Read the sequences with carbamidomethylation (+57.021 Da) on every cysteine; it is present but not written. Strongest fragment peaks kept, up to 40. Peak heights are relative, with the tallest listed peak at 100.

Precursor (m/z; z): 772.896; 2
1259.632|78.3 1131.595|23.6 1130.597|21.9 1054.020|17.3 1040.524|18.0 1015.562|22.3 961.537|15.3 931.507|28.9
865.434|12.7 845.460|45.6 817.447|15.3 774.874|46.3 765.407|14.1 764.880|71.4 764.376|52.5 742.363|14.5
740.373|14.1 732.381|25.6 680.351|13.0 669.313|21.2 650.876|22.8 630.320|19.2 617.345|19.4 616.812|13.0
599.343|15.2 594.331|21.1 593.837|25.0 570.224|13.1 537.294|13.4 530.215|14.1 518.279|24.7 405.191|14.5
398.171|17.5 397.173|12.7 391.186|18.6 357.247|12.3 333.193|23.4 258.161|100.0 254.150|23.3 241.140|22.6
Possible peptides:
  WVEN(+0.98)GLLDVLEEK (near certain, 99%)
Modifications: deamidation on N4; Matched intensity: 55%; Bond coverage: 8 of 12; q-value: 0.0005; Order taken from the database: W1-V2, G5-L6, E11-K13
Explained peaks: a2 at 258.161 | y3 at 405.191 | y4 at 518.279 | b4 at 530.215 | b5-17 at 570.224 | y5-18 at 599.343 | y5 at 617.345 | y11^2 at 630.320 | y6 at 732.381 | p-17^2 at 764.376 | p-17^2+i at 764.880 | y7 at 845.460 | y9 at 1015.562 | y10 at 1130.597 | y10+i at 1131.595 | y11 at 1259.632

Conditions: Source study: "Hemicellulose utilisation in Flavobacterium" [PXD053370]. This one is from Flavobacterium sp. F52. Conditions of this sample: strain: DSM2064 (UW101); material: whole cells; medium: minimal A medium with xyloglucan. Digestion enzyme: trypsin. Instrument: Orbitrap Fusion.